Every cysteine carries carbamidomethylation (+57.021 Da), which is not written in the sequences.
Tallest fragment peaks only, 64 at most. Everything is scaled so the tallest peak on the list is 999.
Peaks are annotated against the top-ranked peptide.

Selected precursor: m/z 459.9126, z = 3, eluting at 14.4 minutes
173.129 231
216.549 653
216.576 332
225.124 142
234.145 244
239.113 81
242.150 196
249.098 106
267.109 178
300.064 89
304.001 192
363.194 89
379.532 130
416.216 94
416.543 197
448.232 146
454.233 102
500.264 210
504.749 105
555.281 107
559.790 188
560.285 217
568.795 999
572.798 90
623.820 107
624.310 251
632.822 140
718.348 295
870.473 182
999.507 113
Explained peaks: y9++ (568.795) | y10-NH3++ (624.310) | y2 (234.145) | y9-NH3++ (560.285) | y8++ (500.264) | b2 (242.150) | y9-H2O++ (559.790) | y7 (870.473) | int HE (267.109) | b2-NH3 (225.124) | y10++ (632.822) | y9+++ (379.532) | y8 (999.507) | y10-H2O++ (623.820) | int HE-H2O (249.098) | precursor-NH3+++ (454.233) | b9++ (572.798) | y3 (363.194) | int HE-CO (239.113)
Matches:
1. LQHEITRHESK, 99%
Molecular formula: C58H96N20O19
Mass error: -0.1 ppm
Matched intensity: 61%
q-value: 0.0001
Protein match: ATPase inhibitor B, mitochondrial (atp5if1b, Q1LYB6)
Species: Danio rerio
Order not fixed by the main ion series: I5-H8, S10-K11

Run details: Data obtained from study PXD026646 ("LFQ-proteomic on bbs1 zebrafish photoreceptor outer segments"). The material is from Danio rerio. Outer segments isolated from dissected retinae, sucrose gradient enrichment, iST kit digestion (trypsin), iRT spike-in; nanoLC C18 (M-Class) on Q Exactive HF-X, DDA top20 HCD, label-free quantification. Recorded for this sample: material: photoreceptor outer segments (retina); genotype: bbs1 knockout; time: adult, 5 months; extract: sucrose gradient enriched outer segments. The digesting enzyme was trypsin. The experiment used HCD for fragmentation.